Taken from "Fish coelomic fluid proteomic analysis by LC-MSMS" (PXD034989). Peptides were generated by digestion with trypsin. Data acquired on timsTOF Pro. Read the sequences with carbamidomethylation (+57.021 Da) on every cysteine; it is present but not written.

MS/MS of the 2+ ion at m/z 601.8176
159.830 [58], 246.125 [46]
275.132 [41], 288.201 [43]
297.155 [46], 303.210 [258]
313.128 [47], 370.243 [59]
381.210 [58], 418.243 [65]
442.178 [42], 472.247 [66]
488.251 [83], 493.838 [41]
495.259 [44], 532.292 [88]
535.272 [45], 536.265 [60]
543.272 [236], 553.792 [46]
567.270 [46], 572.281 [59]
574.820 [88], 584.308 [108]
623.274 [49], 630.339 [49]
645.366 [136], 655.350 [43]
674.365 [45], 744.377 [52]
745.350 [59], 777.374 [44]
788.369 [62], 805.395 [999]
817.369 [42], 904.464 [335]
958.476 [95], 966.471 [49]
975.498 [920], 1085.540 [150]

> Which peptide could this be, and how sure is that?
VQAVCLNDKR, secure

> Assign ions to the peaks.
303.21 = y2, 381.21 = b4-17, 418.24 = y3, 488.25 = y8^2+, 532.29 = y4, 543.27 = y9-18^2+, 645.37 = y5, 788.37 = y6-17, 805.40 = y6, 904.46 = y7, 958.48 = y8-17, 975.50 = y8, 1085.54 = y9-18

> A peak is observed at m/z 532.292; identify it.
The signal at m/z 532.292 is annotated y4: the last 4 residues (NDKR), charge 1+.

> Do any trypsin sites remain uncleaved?
1 altogether: after K9.

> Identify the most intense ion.
The signal at m/z 805.395 corresponds to y6, namely the last 6 residues (CLNDKR), charge 1+.